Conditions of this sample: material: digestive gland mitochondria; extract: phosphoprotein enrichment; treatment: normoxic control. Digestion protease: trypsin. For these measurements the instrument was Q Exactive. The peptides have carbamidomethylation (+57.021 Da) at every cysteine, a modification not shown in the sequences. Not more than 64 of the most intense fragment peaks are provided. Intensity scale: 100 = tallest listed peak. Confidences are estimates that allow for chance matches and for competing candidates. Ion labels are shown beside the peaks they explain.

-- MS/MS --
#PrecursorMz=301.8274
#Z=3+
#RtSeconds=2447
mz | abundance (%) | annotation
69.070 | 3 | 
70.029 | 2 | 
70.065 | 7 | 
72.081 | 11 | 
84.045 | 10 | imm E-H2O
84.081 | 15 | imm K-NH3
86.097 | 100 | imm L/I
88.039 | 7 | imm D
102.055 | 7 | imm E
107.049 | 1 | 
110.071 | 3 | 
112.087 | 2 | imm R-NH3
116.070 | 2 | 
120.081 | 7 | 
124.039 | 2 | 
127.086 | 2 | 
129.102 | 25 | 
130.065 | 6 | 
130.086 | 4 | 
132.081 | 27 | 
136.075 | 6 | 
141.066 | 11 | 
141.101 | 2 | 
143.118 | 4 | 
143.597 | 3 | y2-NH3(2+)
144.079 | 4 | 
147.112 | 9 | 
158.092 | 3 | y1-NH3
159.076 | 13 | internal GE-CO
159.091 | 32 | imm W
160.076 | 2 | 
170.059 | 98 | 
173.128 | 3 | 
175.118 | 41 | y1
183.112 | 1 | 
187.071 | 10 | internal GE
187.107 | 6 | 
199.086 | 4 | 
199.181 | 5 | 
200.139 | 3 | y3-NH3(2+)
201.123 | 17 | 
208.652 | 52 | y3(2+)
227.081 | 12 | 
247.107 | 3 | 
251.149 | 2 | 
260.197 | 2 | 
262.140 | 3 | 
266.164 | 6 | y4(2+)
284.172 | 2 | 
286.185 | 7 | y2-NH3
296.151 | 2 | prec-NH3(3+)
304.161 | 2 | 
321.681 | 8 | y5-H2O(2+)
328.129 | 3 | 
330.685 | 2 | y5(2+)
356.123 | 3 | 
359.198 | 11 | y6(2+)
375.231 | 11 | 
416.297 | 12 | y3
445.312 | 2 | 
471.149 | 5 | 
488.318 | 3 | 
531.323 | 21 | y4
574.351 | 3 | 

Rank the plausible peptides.
WGEDLKR - 0.98

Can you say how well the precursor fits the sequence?
The theoretical m/z is 301.8276, which gives an error of -0.7 ppm.

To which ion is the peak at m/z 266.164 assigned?
m/z 266.164 represents y4(2+), namely the last 4 residues (DLKR), charge 2+.

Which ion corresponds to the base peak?
Assignment for m/z 86.097: imm L/I, i.e. the immonium ion of leucine or isoleucine.

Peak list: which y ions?
y1, y3, y4, y5 and y6.